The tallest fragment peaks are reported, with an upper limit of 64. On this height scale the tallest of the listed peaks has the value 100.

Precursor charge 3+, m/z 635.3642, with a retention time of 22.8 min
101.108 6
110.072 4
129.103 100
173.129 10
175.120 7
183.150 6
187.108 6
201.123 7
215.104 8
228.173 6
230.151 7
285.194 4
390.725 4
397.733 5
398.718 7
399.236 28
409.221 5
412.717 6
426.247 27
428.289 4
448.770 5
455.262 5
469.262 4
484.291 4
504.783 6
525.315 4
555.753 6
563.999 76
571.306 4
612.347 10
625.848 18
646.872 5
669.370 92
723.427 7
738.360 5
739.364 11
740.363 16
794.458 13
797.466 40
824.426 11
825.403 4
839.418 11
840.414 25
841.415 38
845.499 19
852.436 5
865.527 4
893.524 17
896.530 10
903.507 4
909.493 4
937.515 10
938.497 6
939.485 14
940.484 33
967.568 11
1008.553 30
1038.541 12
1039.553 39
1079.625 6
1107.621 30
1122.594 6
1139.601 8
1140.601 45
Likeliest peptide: VDPERNLLAVKGSVPGPR - 0.99
Mods: none
Elemental formula: C83H142N26O25
Error: +3.6 ppm
Matched intensity: 48%
Protein: Large ribosomal subunit protein uL3 (rplC, A0A1M6G7L0)
Position in protein: 179-196
Measured neutral mass: 1903.071 Da
Order taken from the database: V1-D2, P3-L7, P15-P17
Identified fragments:
| m/z | ion |
|---|---|
| 101.108 | imm. K |
| 175.120 | y1+ |
| 187.108 | a2+ |
| 215.104 | b2+ |
| 285.194 | int VKG |
| 390.725 | y8-NH3++ |
| 399.236 | y8++ |
| 409.221 | y4-NH3+ |
| 412.717 | b7++ |
| 426.247 | y4+ |
| 448.770 | y9++ |
| 469.262 | b8++ |
| 484.291 | y10++ |
| 504.783 | b9++ |
| 525.315 | y5+ |
| 563.999 | y16+++ |
| 612.347 | y6+ |
| 646.872 | b12++ |
| 669.370 | y7+ |
| 797.466 | y8+ |
| 824.426 | b7+ |
| 845.499 | y16++ |
| 896.530 | y9+ |
| 937.515 | b8+ |
| 967.568 | y10+ |
| 1008.553 | b9+ |
| 1079.625 | a10+ |
| 1107.621 | b10+ |

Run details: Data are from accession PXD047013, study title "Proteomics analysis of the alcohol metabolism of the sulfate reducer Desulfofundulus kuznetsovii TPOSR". The sample was prepared from Desulfofundulus sp. TPOSR. The sample: strain: TPOSR (DSM 110707); genome: GCF_011393055.1; material: cells; treatment: lactate (20 mM) as electron donor; time: mid-exponential phase. The sample was digested using trypsin. Mass spectrometer: Orbitrap Exploris 480. Fragmentation method: HCD.